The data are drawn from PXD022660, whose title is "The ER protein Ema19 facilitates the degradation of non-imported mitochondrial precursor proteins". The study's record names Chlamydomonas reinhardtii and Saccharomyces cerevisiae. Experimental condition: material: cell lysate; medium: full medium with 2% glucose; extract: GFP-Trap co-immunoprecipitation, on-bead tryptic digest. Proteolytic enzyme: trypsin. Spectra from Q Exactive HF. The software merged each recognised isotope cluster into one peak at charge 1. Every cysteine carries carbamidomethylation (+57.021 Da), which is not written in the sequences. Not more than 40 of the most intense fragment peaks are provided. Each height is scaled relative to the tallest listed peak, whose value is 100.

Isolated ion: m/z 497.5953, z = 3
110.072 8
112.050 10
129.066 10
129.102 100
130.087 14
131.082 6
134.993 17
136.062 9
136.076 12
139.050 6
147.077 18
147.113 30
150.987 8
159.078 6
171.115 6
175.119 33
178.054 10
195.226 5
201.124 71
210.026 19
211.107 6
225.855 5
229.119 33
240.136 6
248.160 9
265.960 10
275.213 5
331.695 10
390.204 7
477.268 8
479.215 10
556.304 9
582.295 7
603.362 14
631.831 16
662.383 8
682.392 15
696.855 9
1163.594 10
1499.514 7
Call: VEVEEKDGKTQTK
Confidence: confident
Alternative assignments: none in contention
Chemical formula: C62H107N17O25
Mass error: +1.1 ppm
Backbone bonds with an ion: 6 of 12
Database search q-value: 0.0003
Observed mass: 1489.764 Da
Order not shown by the fragments: V1-E2, E4-D7, G8-K9, T10-Q11
Ion assignments: 129.102 = y1-H2O | 130.087 = y1-NH3 | 147.113 = y1 | 201.124 = a2 | 211.107 = b2-H2O | 229.119 = b2 | 248.160 = y2 | 331.695 = y6 2+ | 477.268 = y4 | 582.295 = y10 2+ | 631.831 = y11 2+ | 662.383 = y6 | 1163.594 = y10